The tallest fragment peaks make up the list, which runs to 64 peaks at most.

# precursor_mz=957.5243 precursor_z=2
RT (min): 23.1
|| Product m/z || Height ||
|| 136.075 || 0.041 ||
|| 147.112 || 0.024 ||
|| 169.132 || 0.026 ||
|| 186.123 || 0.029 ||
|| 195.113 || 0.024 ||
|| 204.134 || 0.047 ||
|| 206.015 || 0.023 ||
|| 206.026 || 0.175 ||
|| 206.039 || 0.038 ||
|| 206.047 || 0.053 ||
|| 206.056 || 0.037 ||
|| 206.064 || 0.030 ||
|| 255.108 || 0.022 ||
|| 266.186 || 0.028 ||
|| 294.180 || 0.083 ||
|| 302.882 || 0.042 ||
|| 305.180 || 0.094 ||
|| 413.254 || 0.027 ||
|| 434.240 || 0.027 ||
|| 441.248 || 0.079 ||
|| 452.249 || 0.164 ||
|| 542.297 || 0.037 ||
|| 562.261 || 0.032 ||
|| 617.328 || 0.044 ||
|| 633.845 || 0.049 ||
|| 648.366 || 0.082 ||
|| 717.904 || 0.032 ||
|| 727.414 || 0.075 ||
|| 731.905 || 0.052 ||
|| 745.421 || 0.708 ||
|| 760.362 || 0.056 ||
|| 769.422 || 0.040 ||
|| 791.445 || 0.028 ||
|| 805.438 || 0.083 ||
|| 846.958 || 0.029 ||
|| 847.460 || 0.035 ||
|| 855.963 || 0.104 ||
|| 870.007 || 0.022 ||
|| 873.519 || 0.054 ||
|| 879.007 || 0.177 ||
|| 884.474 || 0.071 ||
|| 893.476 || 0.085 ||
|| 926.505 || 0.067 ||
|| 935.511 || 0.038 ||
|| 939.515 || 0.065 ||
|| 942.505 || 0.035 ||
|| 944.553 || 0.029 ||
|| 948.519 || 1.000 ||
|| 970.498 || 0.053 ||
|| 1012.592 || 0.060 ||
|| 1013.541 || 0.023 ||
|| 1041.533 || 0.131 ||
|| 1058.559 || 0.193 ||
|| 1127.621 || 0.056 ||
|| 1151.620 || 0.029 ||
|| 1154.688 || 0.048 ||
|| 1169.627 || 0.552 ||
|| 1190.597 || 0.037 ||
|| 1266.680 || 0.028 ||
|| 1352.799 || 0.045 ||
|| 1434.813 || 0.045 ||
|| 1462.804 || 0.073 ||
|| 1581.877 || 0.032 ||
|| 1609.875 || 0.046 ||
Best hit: (+42.01)-DRTFPTPIAKPPVFTGK, 30%
Peak assignments: y1 (147.112), y2-H2O (186.123), int PP (195.113), y2 (204.134), int PPV (294.180), y3 (305.180), y4-H2O (434.240), int PPVF (441.248), y4 (452.249), int PPVFT (542.297), b4 (562.261), b11²⁺ (633.845), y6 (648.366), y7-H2O (727.414), b13²⁺ (731.905), y7 (745.421), b6 (760.362), b14²⁺ (805.438), b15-H2O²⁺ (846.958), b15-H2O²⁺ isotope (847.460), b15²⁺ (855.963), y16-H2O²⁺ (870.007), y8 (873.519), y16²⁺ (879.007), b16²⁺ (884.474), a8 (942.505), y9 (944.553), prec-H2O²⁺ (948.519), b8 (970.498), a9 (1013.541), b9 (1041.533), b10-H2O (1151.620), y11 (1154.688), b10 (1169.627), b11 (1266.680), y13 (1352.799), a13 (1434.813), b13 (1462.804), a14 (1581.877), b14 (1609.875)

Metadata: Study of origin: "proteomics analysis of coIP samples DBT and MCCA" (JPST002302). Sample organism: Mus musculus. Experimental condition: genotype: wild type; treatment: anti-DBT antibody pull-down. For digestion, trypsin was used. MS/MS on Q Exactive, fragmentation by HCD.